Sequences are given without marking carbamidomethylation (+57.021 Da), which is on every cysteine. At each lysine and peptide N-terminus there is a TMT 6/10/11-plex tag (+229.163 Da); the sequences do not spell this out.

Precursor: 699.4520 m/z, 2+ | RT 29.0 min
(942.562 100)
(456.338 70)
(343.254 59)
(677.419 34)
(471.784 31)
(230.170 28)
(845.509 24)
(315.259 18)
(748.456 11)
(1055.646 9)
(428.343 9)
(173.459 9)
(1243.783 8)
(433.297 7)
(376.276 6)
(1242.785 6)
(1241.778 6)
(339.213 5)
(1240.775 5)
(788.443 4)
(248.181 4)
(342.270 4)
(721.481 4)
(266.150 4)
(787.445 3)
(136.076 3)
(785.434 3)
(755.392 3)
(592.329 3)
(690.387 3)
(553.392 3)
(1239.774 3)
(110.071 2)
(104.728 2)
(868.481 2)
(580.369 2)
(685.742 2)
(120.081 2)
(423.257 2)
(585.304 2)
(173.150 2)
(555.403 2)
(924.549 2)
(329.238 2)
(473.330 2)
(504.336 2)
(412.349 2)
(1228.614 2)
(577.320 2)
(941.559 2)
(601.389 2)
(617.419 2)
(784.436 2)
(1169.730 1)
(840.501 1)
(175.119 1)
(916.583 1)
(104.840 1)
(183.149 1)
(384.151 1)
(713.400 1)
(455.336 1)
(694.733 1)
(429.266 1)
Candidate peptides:
- IIPPAPFGK, 99%
Chemical formula: C63[13C]8H114N12[15N]2O14 | Mass error: +3.3 ppm | Share of listed intensity explained: 79% | Bonds covered: 8 of 8 | From protein: Uncharacterized protein C6orf163 (C6orf163, Q5TEZ5) | Location: 19-27 | Organism: Homo sapiens
Ions assigned:
| m/z | ion |
|---|---|
| 942.562 | y7+ |
| 456.338 | b2+ |
| 343.254 | b1+ |
| 677.419 | y4+ |
| 471.784 | y7++ |
| 230.170 | intact tag |
| 845.509 | y6+ |
| 315.259 | a1+ |
| 748.456 | y5+ |
| 1055.646 | y8+ |
| 428.343 | a2+ |
| 433.297 | y2+ |
| 376.276 | y1+ |
| 339.213 | y4++ |
| 721.481 | b5+ |
| 266.150 | int. PPA |
| 553.392 | b3+ |
| 580.369 | y3+ |
| 120.081 | imm F |
| 423.257 | y6++ |

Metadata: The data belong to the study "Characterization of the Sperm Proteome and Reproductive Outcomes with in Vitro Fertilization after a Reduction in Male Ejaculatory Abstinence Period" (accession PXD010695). The specimen is from Homo sapiens. Conditions of this sample: material: sperm from semen; clinical group: normal. The protease used was trypsin. Run on Orbitrap Fusion, fragmented with HCD.